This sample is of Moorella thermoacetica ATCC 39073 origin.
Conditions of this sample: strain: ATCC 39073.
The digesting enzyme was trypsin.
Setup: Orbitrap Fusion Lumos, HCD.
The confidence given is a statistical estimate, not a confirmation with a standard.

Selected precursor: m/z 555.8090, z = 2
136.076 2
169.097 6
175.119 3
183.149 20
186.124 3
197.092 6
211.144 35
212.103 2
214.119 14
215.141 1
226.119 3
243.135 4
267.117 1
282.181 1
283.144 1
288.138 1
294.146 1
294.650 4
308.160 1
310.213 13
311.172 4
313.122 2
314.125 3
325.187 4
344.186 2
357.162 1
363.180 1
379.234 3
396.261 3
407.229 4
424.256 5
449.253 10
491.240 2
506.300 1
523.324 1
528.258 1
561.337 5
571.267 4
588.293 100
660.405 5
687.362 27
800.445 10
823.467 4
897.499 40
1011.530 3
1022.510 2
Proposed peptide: VNPLVPQMGR
Reliability: 0.99
Error: +1.7 ppm; Share of listed intensity explained: 88%; Source protein: Oxidoreductase FAD/NAD(P)-binding protein (Moth_0816, Q2RKA6); Location: 7-16; Measured neutral mass: 1109.603 Da; Order not shown by the fragments: V1-N2, M8-G9
Labelled peaks:
| m/z | ion |
|---|---|
| 175.119 | y1 |
| 183.149 | int PL-CO |
| 186.124 | a2 |
| 197.092 | b2-NH3 |
| 211.144 | int PL |
| 212.103 | int NP |
| 214.119 | b2 |
| 226.119 | int PQ |
| 294.146 | b3-NH3 |
| 294.650 | y5^2 |
| 310.213 | int PLV |
| 311.172 | b3 |
| 325.187 | int NPL |
| 344.186 | y6^2 |
| 357.162 | int PQM |
| 363.180 | y3 |
| 396.261 | a4 |
| 407.229 | b4-NH3 |
| 424.256 | b4 |
| 449.253 | y8^2 |
| 491.240 | y4 |
| 506.300 | b5-NH3 |
| 523.324 | b5 |
| 571.267 | y5-NH3 |
| 588.293 | y5 |
| 687.362 | y6 |
| 800.445 | y7 |
| 897.499 | y8 |